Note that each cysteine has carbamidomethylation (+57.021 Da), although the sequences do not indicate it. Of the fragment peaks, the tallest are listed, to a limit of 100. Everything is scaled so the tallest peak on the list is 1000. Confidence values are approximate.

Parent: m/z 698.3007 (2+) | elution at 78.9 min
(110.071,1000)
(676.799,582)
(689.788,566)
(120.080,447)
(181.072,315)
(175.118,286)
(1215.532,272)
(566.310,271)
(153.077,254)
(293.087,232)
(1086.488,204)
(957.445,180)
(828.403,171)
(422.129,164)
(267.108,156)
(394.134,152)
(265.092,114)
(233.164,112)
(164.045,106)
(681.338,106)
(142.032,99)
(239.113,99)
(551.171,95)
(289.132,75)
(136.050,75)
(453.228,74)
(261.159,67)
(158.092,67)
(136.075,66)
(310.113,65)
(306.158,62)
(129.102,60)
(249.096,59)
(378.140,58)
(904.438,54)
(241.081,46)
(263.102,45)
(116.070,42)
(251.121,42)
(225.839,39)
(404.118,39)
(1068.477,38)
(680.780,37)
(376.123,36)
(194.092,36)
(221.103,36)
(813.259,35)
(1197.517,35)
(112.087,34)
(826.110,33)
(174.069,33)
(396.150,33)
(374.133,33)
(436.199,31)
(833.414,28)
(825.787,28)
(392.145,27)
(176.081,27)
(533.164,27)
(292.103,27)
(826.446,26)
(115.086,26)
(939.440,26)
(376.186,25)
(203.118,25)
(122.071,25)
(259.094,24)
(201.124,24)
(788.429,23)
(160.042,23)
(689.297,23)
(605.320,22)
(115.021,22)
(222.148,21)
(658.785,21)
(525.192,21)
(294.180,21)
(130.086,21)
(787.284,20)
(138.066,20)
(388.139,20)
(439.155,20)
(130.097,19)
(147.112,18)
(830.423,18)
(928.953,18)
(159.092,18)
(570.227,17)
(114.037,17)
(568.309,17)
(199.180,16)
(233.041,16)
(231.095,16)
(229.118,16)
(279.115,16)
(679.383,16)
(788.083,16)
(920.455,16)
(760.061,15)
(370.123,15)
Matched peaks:
175.118  y1 +R
306.158  y2 +M
453.228  y3 +F
566.310  y4 +L
681.338  y5 +D
828.403  y6 +F
957.445  y7 +E
1086.488  y8 +E
1215.532  y9 +E
181.072  b1 +[Carbamyl]-H
310.113  b2 +E
439.155  b3 +E
158.092  y1-NH3
289.132  y2-NH3
436.199  y3-NH3
939.440  y7-H2O
1068.477  y8-H2O
1197.517  y9-H2O
292.103  b2-H2O
153.077  a1
689.297  prec-H2O^2+
689.788  prec-NH3^2+
201.124  int(DL-CO)
229.118  int(DL)
231.095  int(EE-CO)
233.164  int(LF-CO)
241.081  int(EE-H2O)
251.121  int(FM-CO)
259.094  int(EE)
261.159  int(LF)
263.102  int(FD)
279.115  int(FM)
374.133  int(EFD-H2O)
376.186  int(FDL)
392.145  int(EFD)
110.071  Imm-H
112.087  Imm-R-NH3
120.080  Imm-F
Hits:
1) [Carbamyl]-HEEEFDLFMR (0.90)
Modified residues: carbamylation on the N-terminus | Formula: C61H86N16O20S | Theoretical neutral mass: 1394.5925 Da | Mass error: -4.0 ppm | Bond coverage: 9 of 9 | Protein: SWI/SNF-related matrix-associated actin-dependent regulator of chromatin subfamily A member 4 (SMARCA4, P51532) | Protein positions: 1309-1318 | Protein's organism: Homo sapiens | Residues whose order the peaks leave open: none

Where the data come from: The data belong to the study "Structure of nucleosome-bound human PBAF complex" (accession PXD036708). The sample material stems from Homo sapiens. Sample conditions: strain: Expi293F; material: purified recombinant PBAF complex bound to acetylated nucleosome; treatment: DSS cross-linking with ADP-BeF3. The sample was digested using trypsin. For these measurements the instrument was Q Exactive and fragmentation was done by HCD.